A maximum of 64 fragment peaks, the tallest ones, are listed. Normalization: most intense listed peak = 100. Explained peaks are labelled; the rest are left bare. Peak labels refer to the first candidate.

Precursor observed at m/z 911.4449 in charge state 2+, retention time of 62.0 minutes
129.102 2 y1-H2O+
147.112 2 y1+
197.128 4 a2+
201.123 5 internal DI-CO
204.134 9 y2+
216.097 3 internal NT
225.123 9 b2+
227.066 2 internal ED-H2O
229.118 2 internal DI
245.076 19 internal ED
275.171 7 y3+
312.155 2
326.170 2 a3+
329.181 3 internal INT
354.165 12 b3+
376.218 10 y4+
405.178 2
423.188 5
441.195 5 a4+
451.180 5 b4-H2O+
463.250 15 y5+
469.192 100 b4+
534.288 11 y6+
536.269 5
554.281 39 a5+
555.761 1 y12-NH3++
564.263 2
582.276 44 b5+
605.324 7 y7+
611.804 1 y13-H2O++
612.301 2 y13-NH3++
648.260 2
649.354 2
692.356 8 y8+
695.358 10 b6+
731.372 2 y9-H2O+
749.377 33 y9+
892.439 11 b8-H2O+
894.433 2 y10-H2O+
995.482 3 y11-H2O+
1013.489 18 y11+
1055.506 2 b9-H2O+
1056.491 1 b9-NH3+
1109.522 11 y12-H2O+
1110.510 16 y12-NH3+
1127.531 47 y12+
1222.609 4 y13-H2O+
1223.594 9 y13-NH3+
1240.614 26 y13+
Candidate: [-17.0265]-QLEDIINTYGSAASTAGK
Probability: 99%
PTMs: cyclisation to pyroglutamate on the N-terminus
Formula: C78H124N20O30
Theoretical neutral mass: 1820.8792 Da
Precursor mass error: -2.2 ppm
Cleavages seen: 15 of 17
Protein's organism: Homo sapiens
Stretches of unproven order: Q1-L2, T8-Y9

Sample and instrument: The sample was prepared from Homo sapiens. The peptides come from proteins digested with trypsin. Peptides were fragmented with HCD.